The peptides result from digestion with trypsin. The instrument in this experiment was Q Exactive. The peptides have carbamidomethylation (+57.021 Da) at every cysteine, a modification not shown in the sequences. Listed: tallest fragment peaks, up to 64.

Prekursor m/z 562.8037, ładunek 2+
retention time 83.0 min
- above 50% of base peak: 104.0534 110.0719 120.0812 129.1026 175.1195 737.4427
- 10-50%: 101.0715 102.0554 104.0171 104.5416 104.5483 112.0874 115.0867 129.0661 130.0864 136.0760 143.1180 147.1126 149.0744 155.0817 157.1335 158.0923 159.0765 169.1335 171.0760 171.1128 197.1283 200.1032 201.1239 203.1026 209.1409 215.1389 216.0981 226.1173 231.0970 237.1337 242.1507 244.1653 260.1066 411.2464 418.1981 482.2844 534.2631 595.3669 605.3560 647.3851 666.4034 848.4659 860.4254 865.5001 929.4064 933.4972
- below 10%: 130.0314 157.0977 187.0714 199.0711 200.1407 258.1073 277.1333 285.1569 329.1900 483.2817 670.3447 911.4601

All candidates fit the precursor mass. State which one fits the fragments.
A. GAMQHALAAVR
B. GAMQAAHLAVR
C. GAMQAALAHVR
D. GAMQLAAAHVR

C fits best. Match counts for b and y ions: 5 for A, 7 for B, 9 for C and 7 for D.

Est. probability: 99%
Identified fragments: y1 at 175.1195 | y3 at 411.2464 | y4 at 482.2844 | y5 at 595.3669 | y6 at 666.4034 | y7 at 737.4427 | y8 at 865.5001 | b2 at 129.0661 | b3 at 260.1066 | y1-NH3 at 158.0923 | a2 at 101.0715 | immonium M at 104.0534 | immonium H at 110.0719 | immonium R-NH3 at 112.0874